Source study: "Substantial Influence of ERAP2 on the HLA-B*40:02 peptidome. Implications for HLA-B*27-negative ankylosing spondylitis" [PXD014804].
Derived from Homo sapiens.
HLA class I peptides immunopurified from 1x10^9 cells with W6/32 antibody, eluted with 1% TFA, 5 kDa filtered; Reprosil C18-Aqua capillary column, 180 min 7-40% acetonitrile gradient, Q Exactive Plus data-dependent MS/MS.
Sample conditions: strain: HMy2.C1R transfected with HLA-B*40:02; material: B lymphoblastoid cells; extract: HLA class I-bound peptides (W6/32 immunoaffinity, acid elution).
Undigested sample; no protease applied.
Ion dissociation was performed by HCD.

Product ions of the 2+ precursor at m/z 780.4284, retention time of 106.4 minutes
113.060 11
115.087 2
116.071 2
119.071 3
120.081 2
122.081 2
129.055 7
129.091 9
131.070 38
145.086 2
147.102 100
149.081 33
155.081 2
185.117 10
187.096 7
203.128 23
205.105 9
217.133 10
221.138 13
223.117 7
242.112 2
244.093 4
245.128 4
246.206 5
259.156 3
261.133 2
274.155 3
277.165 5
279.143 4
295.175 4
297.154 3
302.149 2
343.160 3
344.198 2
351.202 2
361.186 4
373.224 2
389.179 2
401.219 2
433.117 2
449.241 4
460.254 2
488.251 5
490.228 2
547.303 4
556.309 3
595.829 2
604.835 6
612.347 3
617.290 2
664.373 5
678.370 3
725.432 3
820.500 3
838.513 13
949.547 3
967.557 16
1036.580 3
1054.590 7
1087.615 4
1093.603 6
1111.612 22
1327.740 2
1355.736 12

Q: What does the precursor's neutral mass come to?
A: From (m/z − 1.00728) × 2 we get 1558.842 Da.

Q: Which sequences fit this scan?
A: ENVLRILESGPFVS (high)

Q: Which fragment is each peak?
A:
449.241 y4
244.093 b2
343.160 b3
612.347 b5
725.432 b6
838.513 b7
967.557 b8
1054.590 b9
1111.612 b10
556.309 b10²⁺
604.835 b11²⁺
1355.736 b12
678.370 b12²⁺
488.251 y5-H2O
820.500 b7-H2O
949.547 b8-H2O
1036.580 b9-H2O
1093.603 b10-H2O
547.303 b10-H2O²⁺
595.829 b11-H2O²⁺
1327.740 a12
242.112 internal SGP
302.149 internal GPF
344.198 internal PFV
389.179 internal SGPF
401.219 internal GPFV
120.081 imm(F)

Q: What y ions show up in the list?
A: y4.

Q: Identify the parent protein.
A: Serotransferrin (TF, Q29443, Bos taurus), residues 43 to 56.

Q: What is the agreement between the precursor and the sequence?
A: m/z (calc) = 780.4250; error = +4.3 ppm.

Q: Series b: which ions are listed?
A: b2, b3, b5, b6, b7, b8, b9, b10, b11 and b12.